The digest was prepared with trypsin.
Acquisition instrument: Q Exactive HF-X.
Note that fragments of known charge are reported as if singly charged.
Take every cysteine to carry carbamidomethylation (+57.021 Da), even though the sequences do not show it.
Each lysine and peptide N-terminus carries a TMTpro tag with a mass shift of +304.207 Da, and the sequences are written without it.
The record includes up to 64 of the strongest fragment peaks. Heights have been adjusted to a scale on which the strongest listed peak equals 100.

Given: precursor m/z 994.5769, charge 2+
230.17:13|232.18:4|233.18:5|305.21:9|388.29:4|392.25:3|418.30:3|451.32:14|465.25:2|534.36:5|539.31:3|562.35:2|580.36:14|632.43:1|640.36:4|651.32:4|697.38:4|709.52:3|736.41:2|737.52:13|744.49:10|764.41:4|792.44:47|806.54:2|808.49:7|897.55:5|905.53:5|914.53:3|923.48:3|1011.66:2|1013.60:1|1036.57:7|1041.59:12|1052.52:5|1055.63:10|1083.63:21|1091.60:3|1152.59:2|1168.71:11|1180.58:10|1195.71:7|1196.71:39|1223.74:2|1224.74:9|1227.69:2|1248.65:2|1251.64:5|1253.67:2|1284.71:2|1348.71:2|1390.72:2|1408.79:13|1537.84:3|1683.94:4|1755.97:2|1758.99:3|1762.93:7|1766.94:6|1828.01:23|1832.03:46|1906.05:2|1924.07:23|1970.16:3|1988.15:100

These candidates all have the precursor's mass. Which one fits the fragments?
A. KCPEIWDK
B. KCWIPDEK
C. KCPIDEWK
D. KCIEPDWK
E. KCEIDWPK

Answer: B

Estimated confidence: 0.99
Peaks accounted for: 451.32 is y1 | 580.36 is y2 | 792.44 is y4 | 905.53 is y5 | 1091.60 is y6 | 1251.64 is y7 | 737.52 is b1 | 897.55 is b2 | 1083.63 is b3 | 1196.71 is b4 | 1408.79 is b6 | 1537.84 is b7 | 562.35 is y2-H2O | 709.52 is a1 | 1055.63 is a3 | 1168.71 is a4 | 1988.15 is parent | 305.21 is cleaved tag